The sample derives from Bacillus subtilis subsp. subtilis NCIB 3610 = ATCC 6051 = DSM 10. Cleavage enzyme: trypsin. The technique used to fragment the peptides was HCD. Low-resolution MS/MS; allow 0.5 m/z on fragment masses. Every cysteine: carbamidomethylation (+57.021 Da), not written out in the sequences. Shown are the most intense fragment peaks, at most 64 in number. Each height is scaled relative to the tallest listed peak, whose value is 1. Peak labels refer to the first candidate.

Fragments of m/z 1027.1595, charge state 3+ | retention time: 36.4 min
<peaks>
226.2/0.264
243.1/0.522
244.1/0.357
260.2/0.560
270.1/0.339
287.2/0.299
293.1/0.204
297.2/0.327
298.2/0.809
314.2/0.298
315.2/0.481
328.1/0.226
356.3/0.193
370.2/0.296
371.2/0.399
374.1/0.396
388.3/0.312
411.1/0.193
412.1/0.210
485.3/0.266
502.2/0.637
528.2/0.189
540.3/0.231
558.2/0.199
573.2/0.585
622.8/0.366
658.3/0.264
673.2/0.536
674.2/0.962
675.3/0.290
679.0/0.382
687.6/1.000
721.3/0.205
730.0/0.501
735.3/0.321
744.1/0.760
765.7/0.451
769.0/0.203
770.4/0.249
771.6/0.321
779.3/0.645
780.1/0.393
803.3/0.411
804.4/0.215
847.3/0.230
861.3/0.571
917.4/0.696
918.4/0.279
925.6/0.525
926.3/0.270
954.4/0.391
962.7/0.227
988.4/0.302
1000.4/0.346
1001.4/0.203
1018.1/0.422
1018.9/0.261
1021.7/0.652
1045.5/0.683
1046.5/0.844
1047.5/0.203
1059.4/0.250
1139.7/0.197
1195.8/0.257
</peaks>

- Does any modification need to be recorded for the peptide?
  Modifications to report: none.

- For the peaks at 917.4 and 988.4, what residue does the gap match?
  Gap of 71.0 observed, consistent with residue mass 71.0 for alanine (A).

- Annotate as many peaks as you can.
  - 260.2: y2
- 388.3: y3
- 502.2: y4
- 573.2: y5
- 674.2: y6
- 803.3: y7
- 917.4: y8
- 988.4: y9
- 1045.5: y10
- 315.2: b2
- 558.2: b4
- 673.2: b5
- 1000.4: b8
- 622.8: b10 2+
- 779.3: b13 2+
- 861.3: b14 2+
- 925.6: b15 2+
- 954.4: b16 2+
- 1018.1: b17 2+
- 1046.5: b18 2+
- 370.2: y3-H2O
- 485.3: y4-NH3
- 411.1: b3-H2O
- 412.1: b3-NH3
- 770.4: b13-H2O 2+
- 287.2: y5 2+ or a2
- 675.3: y6 13C
- 804.4: y7 13C
- 1001.4: b8 13C

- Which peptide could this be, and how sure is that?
  KWNEDNGRPFEIAYEGQGANETANQLK
Posterior probability: 99%

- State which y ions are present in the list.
  y2, y3, y4, y5, y6, y7, y8, y9 and y10.

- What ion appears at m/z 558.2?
  The signal at m/z 558.2 corresponds to b4, namely the first 4 residues (KWNE), charge 1+.